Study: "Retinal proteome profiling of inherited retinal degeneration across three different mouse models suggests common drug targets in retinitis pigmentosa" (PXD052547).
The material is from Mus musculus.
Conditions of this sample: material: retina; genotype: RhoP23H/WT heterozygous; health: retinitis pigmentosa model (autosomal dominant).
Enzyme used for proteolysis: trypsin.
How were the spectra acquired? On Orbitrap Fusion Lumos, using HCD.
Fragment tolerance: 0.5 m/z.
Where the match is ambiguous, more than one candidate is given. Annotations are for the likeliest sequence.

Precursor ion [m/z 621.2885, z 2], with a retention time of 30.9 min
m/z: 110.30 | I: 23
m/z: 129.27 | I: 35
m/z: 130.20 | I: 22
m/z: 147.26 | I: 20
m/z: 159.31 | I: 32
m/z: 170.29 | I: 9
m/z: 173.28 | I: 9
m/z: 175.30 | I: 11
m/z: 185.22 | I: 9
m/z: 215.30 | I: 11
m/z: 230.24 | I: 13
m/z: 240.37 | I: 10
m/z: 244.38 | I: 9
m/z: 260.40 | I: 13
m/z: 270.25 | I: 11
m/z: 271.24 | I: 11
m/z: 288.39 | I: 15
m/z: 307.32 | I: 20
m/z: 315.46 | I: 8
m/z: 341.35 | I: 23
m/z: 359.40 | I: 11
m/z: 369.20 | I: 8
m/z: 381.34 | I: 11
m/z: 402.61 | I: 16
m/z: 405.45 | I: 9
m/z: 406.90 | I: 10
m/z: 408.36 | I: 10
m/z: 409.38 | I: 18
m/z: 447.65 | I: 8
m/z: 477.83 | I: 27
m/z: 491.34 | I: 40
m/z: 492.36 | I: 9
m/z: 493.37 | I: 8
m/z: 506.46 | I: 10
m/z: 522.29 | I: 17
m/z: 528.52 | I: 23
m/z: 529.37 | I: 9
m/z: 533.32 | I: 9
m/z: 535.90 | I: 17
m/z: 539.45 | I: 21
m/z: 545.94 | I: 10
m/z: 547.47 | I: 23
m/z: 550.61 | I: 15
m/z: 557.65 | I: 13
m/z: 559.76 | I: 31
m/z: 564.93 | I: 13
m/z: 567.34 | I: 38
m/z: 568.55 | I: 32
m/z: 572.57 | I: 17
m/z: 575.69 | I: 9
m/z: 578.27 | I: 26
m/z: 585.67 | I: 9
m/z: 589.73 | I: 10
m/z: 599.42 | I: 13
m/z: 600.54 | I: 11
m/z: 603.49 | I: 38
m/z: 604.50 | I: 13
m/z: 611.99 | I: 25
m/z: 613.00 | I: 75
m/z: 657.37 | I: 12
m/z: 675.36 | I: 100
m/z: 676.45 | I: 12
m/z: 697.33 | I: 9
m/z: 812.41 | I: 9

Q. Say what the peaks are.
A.
| m/z | ion |
|---|---|
| 675.36 | y6 |
| 491.34 | y4 |
| 567.34 | b5 |
| 129.27 | y1-H2O |
| 578.27 | y5 |
| 341.35 | b3-H2O |
| 110.30 | Imm-H |
| 528.52 | y10++ |
| 147.26 | y1 |
| 307.32 | y2 |
| 288.39 | b2 |
| 676.45 | y6 isotope |
| 359.40 | b3 |
| 270.25 | b2-H2O |
| 406.90 | y7++ |
| 492.36 | y4 isotope |
| 812.41 | y7 |

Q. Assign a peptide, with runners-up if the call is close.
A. WTAAHPSPSC(cam)K (99%)

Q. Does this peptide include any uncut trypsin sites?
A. No.

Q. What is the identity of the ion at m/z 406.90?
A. At m/z 406.90 the ion is y7++, which denotes the last 7 residues (HPSPSCK), charge 2+.